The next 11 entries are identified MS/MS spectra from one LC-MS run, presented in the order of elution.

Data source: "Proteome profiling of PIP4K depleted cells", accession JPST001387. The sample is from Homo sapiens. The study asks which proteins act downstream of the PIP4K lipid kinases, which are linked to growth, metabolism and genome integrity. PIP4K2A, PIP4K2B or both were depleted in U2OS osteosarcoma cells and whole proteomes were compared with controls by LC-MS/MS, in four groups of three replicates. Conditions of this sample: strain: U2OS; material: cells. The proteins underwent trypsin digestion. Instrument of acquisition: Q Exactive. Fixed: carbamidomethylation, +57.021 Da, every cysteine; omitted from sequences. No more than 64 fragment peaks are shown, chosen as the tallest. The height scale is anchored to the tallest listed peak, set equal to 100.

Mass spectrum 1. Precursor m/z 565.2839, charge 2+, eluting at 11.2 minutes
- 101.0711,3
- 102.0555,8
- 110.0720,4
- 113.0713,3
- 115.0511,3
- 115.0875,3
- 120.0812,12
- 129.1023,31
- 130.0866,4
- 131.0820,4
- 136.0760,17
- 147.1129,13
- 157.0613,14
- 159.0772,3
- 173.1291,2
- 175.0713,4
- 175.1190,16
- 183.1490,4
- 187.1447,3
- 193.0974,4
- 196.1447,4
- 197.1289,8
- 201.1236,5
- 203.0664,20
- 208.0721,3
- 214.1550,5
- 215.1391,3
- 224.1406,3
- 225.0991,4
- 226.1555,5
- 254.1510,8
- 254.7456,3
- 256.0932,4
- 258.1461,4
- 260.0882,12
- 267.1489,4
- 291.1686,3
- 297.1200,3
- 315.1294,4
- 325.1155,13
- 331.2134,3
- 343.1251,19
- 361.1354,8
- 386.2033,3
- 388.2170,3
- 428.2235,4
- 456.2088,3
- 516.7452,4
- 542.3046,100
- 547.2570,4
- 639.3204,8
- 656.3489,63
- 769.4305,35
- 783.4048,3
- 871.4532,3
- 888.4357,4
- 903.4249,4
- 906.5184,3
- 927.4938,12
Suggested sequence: SDGTLNPNGVR - very high
Mods: none; Elemental formula: C45H76N16O18; Matched intensity: 59%; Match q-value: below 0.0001; Taxon: Homo sapiens
Annotation:
y5+	542.3046
y6+	656.3489
y7+	769.4305
b2+	203.0664
b4-H2O+	343.1251
y1+	175.1190
b3+	260.0882
y9+	927.4938
b4+	361.1354
y6-NH3+	639.3204
int. TL-H2O	197.1289
int. GT-CO	131.0820
a2+	175.0713
y4-NH3+	428.2235
b5-H2O+	456.2088
int. GT	159.0772
int. TL-CO	187.1447
int. GTLN	386.2033
int. TL	215.1391

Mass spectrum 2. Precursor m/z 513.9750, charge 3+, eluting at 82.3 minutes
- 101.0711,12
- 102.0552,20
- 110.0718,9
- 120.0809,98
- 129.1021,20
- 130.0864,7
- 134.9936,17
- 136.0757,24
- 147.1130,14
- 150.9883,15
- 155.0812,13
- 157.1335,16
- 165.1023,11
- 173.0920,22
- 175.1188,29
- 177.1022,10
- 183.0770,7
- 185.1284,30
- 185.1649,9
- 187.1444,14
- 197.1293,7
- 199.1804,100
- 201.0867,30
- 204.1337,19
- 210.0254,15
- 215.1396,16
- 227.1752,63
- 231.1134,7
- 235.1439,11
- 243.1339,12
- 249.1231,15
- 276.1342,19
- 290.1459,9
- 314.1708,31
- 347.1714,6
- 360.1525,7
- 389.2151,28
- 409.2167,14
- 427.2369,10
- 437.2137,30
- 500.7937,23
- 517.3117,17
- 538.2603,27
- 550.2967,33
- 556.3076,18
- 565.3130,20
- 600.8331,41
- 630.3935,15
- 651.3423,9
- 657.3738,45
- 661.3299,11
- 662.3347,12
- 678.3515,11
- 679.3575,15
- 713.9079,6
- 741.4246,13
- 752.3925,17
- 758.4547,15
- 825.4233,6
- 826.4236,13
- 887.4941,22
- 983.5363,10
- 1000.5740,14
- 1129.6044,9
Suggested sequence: ILLAELEQLKGQGK - very high
Mods: none; Elemental formula: C69H122N18O21; Matched intensity: 44%; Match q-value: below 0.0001; Taxon: Homo sapiens
Annotation:
a2+	199.1804
b2+	227.1752
y12++	657.3738
y11++	600.8331
int. LAE	314.1708
y4+	389.2151
y9++	500.7937
y8+	887.4941
imm E	102.0552
y10++	565.3130
y1-H2O+	129.1021
y2+	204.1337
y10-H2O++	556.3076
y5+	517.3117
y6+	630.3935
y7+	758.4547
y1+	147.1130
y9+	1000.5740
y7-NH3+	741.4246
imm Q	101.0711
y1-NH3+	130.0864
y13++	713.9079

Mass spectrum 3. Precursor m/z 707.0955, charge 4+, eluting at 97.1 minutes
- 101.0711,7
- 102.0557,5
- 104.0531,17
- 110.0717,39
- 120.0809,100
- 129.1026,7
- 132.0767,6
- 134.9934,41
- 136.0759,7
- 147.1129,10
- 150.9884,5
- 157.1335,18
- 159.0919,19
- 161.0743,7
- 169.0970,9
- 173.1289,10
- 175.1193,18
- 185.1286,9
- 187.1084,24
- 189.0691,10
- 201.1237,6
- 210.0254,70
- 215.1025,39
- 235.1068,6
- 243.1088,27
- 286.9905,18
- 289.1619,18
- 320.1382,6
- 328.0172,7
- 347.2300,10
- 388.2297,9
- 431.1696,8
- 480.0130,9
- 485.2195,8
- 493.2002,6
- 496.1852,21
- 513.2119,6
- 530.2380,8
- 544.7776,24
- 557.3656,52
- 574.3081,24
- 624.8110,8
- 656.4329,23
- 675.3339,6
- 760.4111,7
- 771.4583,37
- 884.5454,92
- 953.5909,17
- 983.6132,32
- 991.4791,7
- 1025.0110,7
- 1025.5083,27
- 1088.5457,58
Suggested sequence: VDFGQTEPHTVLFHEPGSSSVWVGGR - high
Mods: none; Elemental formula: C127H185N35O39; Matched intensity: 37%; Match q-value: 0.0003; Taxon: Homo sapiens
Annotation:
imm F	120.0809
y11+	1088.5457
imm H	110.0717
b2+	215.1025
a2+	187.1084
y5+	574.3081
y11++	544.7776
imm W	159.0919
y3+	289.1619
y1+	175.1193
y4+	388.2297
y19++	1025.0110
y7+	760.4111
imm Q	101.0711
imm E	102.0557

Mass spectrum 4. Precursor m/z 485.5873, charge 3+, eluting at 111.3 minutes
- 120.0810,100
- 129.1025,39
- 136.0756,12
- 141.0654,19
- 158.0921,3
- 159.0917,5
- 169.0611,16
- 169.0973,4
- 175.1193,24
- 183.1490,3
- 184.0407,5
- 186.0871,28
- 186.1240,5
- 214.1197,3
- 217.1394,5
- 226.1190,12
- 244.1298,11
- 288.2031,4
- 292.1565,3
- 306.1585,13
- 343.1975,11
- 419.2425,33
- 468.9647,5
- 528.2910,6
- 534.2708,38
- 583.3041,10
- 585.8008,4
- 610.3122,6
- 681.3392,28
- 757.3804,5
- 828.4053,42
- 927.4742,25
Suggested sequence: ANVDKVFFDLMR - very high
Mods: none; Elemental formula: C66H103N17O18S; Matched intensity: 76%; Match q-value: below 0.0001
Annotation:
imm F	120.0810
y6+	828.4053
y4+	534.2708
y3+	419.2425
b2+	186.0871
y5+	681.3392
y7+	927.4742
y1+	175.1193
b2-NH3+	169.0611
y2+	306.1585
int. VDK	343.1975
int. DK	244.1298
b6-NH3+	610.3122
y8++	528.2910
int. NV-CO	186.1240
b7-NH3+	757.3804
y9++	585.8008
int. NV	214.1197
a2+	158.0921

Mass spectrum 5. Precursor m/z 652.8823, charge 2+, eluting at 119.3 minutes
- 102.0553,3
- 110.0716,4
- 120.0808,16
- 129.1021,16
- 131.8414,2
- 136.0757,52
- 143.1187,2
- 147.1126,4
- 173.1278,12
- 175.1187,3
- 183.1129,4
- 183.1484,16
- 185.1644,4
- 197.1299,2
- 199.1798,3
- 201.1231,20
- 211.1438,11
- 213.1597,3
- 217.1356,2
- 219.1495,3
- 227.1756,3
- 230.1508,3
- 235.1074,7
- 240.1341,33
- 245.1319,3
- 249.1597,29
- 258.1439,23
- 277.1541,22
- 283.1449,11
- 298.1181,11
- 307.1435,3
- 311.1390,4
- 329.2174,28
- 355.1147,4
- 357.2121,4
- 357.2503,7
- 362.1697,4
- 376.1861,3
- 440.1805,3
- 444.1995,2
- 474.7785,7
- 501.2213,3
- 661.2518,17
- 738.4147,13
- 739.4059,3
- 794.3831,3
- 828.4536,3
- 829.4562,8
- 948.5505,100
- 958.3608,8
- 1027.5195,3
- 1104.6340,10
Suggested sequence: VTGVPLSYLLSR - high
Mods: none; Elemental formula: C60H101N15O17; Matched intensity: 70%; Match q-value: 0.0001; Taxon: Homo sapiens
Annotation:
y8+	948.5505
imm Y	136.0757
b3-H2O+	240.1341
int. YL-CO	249.1597
a4+	329.2174
b3+	258.1439
int. YL	277.1541
b2+	201.1231
int. PL-CO	183.1484
y6+	738.4147
a2+	173.1278
int. PL	211.1438
y10+	1104.6340
y8++	474.7785
b4+	357.2121
b2-H2O+	183.1129
a3+	230.1508
y1+	175.1187
int. LL	227.1756
int. LL-CO	199.1798
int. VP	197.1299

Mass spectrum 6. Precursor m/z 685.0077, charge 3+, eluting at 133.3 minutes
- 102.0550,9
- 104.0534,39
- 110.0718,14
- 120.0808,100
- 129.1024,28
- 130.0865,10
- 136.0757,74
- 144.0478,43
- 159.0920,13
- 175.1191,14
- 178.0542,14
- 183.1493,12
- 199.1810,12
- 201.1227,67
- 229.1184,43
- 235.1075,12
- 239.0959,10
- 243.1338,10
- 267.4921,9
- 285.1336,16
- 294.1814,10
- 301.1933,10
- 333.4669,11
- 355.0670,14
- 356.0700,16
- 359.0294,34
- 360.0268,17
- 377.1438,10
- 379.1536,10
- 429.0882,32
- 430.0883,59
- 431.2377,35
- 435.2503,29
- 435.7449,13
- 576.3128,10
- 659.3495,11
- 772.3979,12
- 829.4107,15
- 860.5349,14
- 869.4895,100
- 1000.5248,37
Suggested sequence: VEESGYAGFIMPIEVHFK - high
Mods: none; Elemental formula: C96H141N21O27S; Matched intensity: 63%; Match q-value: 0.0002; Taxon: Homo sapiens
Annotation:
y7+	869.4895
imm F	120.0808
imm Y	136.0757
a2+	201.1227
b2+	229.1184
imm M	104.0534
y8+	1000.5248
y3+	431.2377
y7++	435.2503
y1-H2O+	129.1024
int. HF	285.1336
imm H	110.0718
int. YA	235.1075
y5+	659.3495
int. IE	243.1338
y1-NH3+	130.0865
int. PIEVH	576.3128
y2+	294.1814
imm E	102.0550

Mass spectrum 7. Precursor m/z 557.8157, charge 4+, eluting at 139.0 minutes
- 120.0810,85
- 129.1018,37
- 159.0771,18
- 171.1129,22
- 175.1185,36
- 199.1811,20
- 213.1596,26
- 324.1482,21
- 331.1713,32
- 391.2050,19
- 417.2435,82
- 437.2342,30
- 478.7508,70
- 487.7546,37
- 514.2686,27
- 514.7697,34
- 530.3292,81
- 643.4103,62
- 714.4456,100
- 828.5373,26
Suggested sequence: HDHAVSLLTAASPTIALLLER - high
Mods: none; Elemental formula: C99H166N28O30; Matched intensity: 72%; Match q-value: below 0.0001; Taxon: Homo sapiens
Annotation:
y6+	714.4456
y3+	417.2435
y4+	530.3292
b9-H2O++	478.7508
y5+	643.4103
b9++	487.7546
y1+	175.1185
b10-H2O++ M+1	514.7697
b8++	437.2342
b10-H2O++	514.2686
int. AV	171.1129
b6++	324.1482
int. AS	159.0771

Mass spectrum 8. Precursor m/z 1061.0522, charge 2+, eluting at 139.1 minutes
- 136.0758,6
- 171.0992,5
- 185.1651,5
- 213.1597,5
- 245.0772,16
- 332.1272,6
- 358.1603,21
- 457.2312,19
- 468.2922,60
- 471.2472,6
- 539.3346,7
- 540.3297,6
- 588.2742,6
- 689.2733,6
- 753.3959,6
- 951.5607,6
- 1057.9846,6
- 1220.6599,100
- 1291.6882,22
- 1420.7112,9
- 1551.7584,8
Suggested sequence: LVDELMEAPGDVEALAPPVR - high
Mods: none; Elemental formula: C93H153N23O31S; Matched intensity: 83%; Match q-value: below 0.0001; Taxon: Homo sapiens
Annotation:
y12+	1220.6599
y4+	468.2922
y13+	1291.6882
int. DEL	358.1603
b4+	457.2312
int. DE	245.0772
y15+	1551.7584
y5+	539.3346
int. MEA	332.1272
y9+	951.5607
b2+	213.1597
a2+	185.1651

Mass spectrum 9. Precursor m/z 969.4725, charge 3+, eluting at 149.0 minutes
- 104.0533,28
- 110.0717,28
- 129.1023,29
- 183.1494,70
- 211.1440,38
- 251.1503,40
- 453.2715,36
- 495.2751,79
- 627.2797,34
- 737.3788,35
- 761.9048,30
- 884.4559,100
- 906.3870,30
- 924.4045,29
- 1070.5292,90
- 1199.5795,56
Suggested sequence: ETGQEHELIESMPLLEWFANNYKK - high
Mods: none; Elemental formula: C131H196N32O41S; Matched intensity: 84%; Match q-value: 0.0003; Taxon: Homo sapiens
Annotation:
y7+	884.4559
y8+	1070.5292
int. PL-CO	183.1494
y9+	1199.5795
int. PL	211.1440
int. PLLE	453.2715
y6+	737.3788
b11++	627.2797
b8-H2O+	906.3870
y12++	761.9048
b8+	924.4045
y1-H2O+	129.1023
imm M	104.0533
imm H	110.0717

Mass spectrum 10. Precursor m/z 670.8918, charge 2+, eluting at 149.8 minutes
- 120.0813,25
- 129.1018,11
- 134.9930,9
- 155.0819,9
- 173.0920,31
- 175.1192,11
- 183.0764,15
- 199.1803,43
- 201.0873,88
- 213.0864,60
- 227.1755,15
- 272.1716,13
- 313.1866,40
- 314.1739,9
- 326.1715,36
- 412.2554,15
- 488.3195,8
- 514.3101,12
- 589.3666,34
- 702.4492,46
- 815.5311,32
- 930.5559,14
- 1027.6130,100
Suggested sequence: EALPDILTSIIR - very high
Mods: none; Elemental formula: C60H105N15O19; Matched intensity: 82%; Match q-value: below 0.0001; Taxon: Homo sapiens
Annotation:
y9+	1027.6130
b2+	201.0873
int. PD	213.0864
y6+	702.4492
int. IL-CO	199.1803
int. LPD	326.1715
y5+	589.3666
y7+	815.5311
a2+	173.0920
b2-H2O+	183.0764
int. IL	227.1755
y8+	930.5559
y9++	514.3101
y1+	175.1192
b3+	314.1739
y4+	488.3195

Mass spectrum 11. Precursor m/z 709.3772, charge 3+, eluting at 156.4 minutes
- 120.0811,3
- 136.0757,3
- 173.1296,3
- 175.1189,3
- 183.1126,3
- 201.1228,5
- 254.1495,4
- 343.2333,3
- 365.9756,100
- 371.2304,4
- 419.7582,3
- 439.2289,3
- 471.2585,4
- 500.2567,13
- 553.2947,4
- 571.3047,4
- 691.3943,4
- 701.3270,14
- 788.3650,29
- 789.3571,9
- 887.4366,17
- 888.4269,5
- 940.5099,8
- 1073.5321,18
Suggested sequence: LSAVEAIANAISVVSSNGPGNR - high
Mods: none; Elemental formula: C89H152N28O32; Matched intensity: 49%; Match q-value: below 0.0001; Taxon: Homo sapiens
Annotation:
y8+	788.3650
y11+	1073.5321
y9+	887.4366
y7+	701.3270
y5+	500.2567
b10+	940.5099
b2+	201.1228
b4+	371.2304
b3-H2O+	254.1495
b6+	571.3047
b6-H2O+	553.2947
b2-H2O+	183.1126
a2+	173.1296
a4+	343.2333
y1+	175.1189